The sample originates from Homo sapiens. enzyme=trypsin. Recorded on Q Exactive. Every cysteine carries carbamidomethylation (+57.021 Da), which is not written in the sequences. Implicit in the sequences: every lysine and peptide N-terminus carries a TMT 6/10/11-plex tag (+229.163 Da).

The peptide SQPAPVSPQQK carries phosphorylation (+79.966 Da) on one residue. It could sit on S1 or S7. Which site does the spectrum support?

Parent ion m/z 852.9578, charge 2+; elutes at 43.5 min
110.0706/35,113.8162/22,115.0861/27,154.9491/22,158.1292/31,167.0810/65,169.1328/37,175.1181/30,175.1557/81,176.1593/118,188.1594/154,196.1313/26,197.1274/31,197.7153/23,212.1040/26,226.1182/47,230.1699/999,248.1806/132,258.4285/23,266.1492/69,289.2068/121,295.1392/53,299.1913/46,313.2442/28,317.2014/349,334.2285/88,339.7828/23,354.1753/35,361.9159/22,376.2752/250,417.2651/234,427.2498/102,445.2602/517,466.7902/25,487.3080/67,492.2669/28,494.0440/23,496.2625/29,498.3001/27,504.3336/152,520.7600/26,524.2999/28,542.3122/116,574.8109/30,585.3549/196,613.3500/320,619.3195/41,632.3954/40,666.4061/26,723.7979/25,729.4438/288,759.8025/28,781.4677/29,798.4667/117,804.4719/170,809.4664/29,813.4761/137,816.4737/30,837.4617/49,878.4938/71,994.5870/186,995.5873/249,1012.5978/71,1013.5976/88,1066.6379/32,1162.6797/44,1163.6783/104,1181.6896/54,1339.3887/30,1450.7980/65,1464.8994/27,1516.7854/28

The modification must be on S7, not on S1, to fit b1 at 317.2014, b2 at 445.2602 and b4 at 613.3500. The peptide is SQPAPVS[Phospho]PQQK, with the modification on S7.

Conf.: very high, 99%
Ion assignments: y1 = 376.28; y2 = 504.33; y3 = 632.40; y4 = 729.44; b1 = 317.20; b2 = 445.26; b3 = 542.31; b4 = 613.35; b6 = 809.47; y2-NH3 = 487.31; y5-H3PO4 = 798.47; y7-H3PO4 = 994.59; y9-H3PO4 = 1162.68; b2-H2O = 427.25; b3-H2O = 524.30; b7-H3PO4 = 878.49; a1 = 289.21; a2 = 417.27; a4 = 585.35; internal-PV-CO = 169.13; internal-PV = 197.13; internal-QP = 226.12; internal-PAP = 266.15; internal-PQQ = 354.18; whole tag = 230.17